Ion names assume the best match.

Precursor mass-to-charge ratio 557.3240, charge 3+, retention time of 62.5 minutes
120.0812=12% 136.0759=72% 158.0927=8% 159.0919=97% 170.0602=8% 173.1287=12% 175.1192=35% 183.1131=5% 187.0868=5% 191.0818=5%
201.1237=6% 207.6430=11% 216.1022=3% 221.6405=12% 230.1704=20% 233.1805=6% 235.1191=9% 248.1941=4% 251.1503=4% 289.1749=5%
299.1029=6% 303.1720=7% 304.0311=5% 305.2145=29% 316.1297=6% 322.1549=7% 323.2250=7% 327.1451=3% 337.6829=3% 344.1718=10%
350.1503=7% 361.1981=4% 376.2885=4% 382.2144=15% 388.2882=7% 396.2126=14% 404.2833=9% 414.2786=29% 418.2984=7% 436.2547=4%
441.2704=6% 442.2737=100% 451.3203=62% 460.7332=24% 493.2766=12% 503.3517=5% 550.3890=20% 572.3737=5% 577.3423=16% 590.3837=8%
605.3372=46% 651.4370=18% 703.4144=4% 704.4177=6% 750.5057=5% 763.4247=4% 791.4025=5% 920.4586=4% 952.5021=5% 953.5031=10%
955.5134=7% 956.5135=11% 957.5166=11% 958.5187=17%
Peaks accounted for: {"y1": 451.3203, "y2": 550.3890, "y3": 651.4370, "y4": 750.5057, "b1": 442.2737, "b1²⁺": 221.6405, "b2": 605.3372, "b2²⁺": 303.1720, "b3²⁺": 396.2126, "b4": 920.4586, "b4²⁺": 460.7332, "a1": 414.2786, "a2": 577.3423, "a3": 763.4247, "VT-CO internal": 173.1287, "VT-H2O internal": 183.1131, "VT internal": 201.1237, "WE internal": 316.1297, "YW-CO internal": 322.1549, "YW internal": 350.1503, "immonium Y": 136.0759, "immonium W": 159.0919, "intact tag": 305.2145}
Top hit: [+304.2071]-HYWEVTVK[+304.2071]
P(correct): 99%
Modified residues: a TMTpro tag on the N-terminus and a TMTpro tag on K8
Calculated mass: 1668.9485 Da
Precursor mass error: +1.0 ppm
Order taken from the database: none

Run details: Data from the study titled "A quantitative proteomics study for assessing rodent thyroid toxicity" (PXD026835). The sample was prepared from Rattus norvegicus. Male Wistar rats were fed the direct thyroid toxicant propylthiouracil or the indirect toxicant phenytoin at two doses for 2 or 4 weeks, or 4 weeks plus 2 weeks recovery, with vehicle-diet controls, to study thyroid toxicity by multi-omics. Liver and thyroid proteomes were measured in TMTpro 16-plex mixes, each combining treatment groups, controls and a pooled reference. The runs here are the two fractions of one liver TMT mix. Experimental condition: strain: Wistar (RjHan:WI), male; material: liver; fraction: 1. The proteins underwent trypsin digestion. Instrument = Q Exactive HF; fragmentation = HCD.